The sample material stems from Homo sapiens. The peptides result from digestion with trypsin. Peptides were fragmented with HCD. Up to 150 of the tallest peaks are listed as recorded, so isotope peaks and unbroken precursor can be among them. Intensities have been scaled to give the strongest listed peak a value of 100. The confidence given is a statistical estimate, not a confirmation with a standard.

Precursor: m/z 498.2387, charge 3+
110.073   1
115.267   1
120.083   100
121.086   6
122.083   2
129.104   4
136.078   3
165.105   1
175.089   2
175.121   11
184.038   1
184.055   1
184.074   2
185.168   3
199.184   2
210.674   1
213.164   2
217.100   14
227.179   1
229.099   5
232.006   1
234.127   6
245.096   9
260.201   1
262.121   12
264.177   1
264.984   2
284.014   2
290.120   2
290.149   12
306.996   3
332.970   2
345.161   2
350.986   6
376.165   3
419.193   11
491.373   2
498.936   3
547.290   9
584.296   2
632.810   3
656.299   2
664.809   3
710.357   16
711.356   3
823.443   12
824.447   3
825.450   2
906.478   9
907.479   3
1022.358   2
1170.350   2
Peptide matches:
1. FNNFM[Oxidation]LYKEDR (0.99)
Precursor mass error: +8.4 ppm
Backbone bonds with an ion: 8 of 10
Measured neutral mass: 1491.694 Da
Stretches of unproven order: F1-N2, F4-M5
Fragment assignments:
* 175.121 = y1
* 290.149 = y2
* 419.193 = y3
* 547.290 = y4
* 710.357 = y5
* 823.443 = y6
* 262.121 = b2
* 376.165 = b3
* 906.478 = y7-CH4SO
* 664.809 = y10-NH3++
* 245.096 = b2-NH3
* 234.127 = a2
* 120.083 = imm F
* 136.078 = imm Y
* 121.086 = imm F iso1
* 711.356 = y5 iso1
* 824.447 = y6 iso1
* 825.450 = y6 iso2
* 907.479 = y7-CH4SO iso1